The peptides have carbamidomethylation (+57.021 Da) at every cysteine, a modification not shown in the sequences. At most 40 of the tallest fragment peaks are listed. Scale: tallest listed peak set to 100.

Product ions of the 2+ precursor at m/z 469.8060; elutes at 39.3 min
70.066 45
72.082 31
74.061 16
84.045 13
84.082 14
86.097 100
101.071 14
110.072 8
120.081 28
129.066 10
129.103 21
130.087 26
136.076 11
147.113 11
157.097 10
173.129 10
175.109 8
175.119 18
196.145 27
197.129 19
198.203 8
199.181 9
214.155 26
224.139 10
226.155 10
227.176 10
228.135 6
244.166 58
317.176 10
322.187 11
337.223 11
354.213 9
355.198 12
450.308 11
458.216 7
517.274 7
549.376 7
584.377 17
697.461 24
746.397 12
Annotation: y_1 +K 147.113; y_2 +P 244.166; y_5 +IVQ 584.377; y_6 +L 697.461; y_1-H2O 129.103; y_1-NH3 130.087; y_2-H2O 226.155; y_3-H2O 354.213; y_3-NH3 355.198; b_2-H2O 224.139; b_3-H2O 337.223; b_4-H2O 450.308; b_5-H2O 549.376; a_1 101.071; a_2 214.155; IL-CO internal 199.181; IL internal 227.176; VQ internal 228.135; imm(P) 70.066; imm(V) 72.082; imm(Q-NH3) 84.045; imm(K-NH3) 84.082; imm(L/I) 86.097
Plausible peptides:
1. QILIVQPK, probability 99%
PTMs: none
Chemical formula: C44H79N11O11
Calculated monoisotopic mass: 937.5961 Da
Backbone bonds with an ion: 4 of 7
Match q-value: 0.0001
Protein: Putative rhoptry associated membrane antigen (A0A3Q0KHA7)
Protein positions: 869-876
Taxon: Schistosoma mansoni
Precursor neutral mass: 937.597 Da
Residues whose order the peaks leave open: Q1-I2, I4-Q6

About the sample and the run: Material from Schistosoma mansoni was analysed. The sample: material: esophageal fragment; time: adult, 45 days after mouse infection. Cleavage enzyme: trypsin.